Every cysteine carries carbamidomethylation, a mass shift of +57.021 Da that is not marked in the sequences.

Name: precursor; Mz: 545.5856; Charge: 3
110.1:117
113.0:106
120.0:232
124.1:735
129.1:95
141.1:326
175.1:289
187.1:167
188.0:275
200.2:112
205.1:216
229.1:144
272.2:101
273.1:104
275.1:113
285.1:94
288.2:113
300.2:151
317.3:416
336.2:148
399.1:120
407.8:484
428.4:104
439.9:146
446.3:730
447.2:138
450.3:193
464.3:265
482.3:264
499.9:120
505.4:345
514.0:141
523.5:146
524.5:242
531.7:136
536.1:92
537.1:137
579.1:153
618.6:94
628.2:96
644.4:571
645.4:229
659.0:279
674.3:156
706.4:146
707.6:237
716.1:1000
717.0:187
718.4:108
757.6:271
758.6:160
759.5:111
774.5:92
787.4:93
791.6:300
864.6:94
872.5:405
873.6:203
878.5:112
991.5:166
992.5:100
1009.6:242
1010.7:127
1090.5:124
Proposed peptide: GM[Oxidation]NCFHDLVVEAAR
Confidence: 0.99
Modifications: oxidation on M2
Monoisotopic mass: 1633.7341 Da
Matched intensity: 53%
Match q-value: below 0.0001
Protein: CRAL/TRIO domain-containing protein (TGME49_297180, S8FEB8)
Order taken from the database: G1-M2
Marked peaks: 110.1 imm H; 120.0 imm F; 175.1 y1; 187.1 b2-H2O; 205.1 b2; 229.1 y2-NH3; 300.2 y3-NH3; 317.3 y3; 439.9 b7++ or y11+++; 446.3 y4; 447.2 y4 iso1; 505.4 y9++; 579.1 y10++; 644.4 y6; 645.4 y6 iso1; 659.0 y11++; 716.1 y12++; 757.6 y7; 758.6 y7 iso1; 872.5 y8; 873.6 y8 iso1; 878.5 b7; 991.5 b8; 992.5 b8 iso1; 1009.6 y9; 1010.7 y9 iso1; 1090.5 b9

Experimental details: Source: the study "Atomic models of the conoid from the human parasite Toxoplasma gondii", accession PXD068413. The sample derives from Toxoplasma gondii. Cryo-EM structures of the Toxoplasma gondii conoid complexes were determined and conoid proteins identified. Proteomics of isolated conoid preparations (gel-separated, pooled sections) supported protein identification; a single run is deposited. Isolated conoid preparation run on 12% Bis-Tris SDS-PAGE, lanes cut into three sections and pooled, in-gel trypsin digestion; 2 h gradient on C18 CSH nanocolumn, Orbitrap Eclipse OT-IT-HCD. Enzyme: trypsin. The instrument used was Orbitrap Eclipse. Fragment m/z values are accurate only to about 0.5.